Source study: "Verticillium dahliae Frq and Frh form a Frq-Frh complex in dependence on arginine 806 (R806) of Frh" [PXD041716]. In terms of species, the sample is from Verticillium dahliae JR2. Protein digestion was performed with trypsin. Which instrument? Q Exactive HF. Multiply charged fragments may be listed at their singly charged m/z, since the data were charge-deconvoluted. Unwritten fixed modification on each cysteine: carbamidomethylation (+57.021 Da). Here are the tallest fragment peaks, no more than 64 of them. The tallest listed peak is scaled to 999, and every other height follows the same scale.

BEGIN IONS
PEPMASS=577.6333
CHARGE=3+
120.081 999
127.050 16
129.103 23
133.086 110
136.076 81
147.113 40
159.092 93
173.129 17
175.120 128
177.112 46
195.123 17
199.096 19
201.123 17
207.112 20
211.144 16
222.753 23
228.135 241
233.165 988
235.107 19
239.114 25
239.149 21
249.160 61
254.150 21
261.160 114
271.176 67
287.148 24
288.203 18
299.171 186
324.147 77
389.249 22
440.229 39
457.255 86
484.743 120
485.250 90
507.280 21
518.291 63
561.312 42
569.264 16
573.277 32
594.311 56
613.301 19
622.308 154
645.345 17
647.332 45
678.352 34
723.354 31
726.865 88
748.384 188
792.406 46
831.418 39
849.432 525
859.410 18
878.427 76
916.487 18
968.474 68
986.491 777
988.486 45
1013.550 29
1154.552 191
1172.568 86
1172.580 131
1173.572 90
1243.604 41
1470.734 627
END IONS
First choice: FIGGLAWHTTEETLR
Reliability: 0.99
Other contenders: -
Mods: none
Elemental formula: C79H119N21O23
Theoretical neutral mass: 1729.8788 Da
Mass error: -0.4 ppm
Intensity explained: 82%
Bond coverage: 12 of 14
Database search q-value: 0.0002
Species: Verticillium dahliae
Order taken from the database: G3-L5
Fragment annotation: immonium F 120.081, a2+ 233.165, y8+ 986.491, y13+ 1470.734, y7+ 849.432, IGG internal 228.135, y9-H2O+ 1154.552, y6+ 748.384, GGLA internal 299.171, y10++ 622.308, y1+ 175.120, y8-H2O++ 484.743, b2+ 261.160, immonium W 159.092, y9+ M+1 1173.572, y13-H2O++ 726.865, y9+ 1172.568, WH internal 324.147, y8-H2O+ 968.474, y2-NH3+ 271.176, y4+ 518.291, y14++ 792.406, y5+ 647.332, y10+ 1243.604, y7-H2O+ 831.418, HT internal 239.114, y3+ 389.249, y10-H2O++ 613.301, y2+ 288.203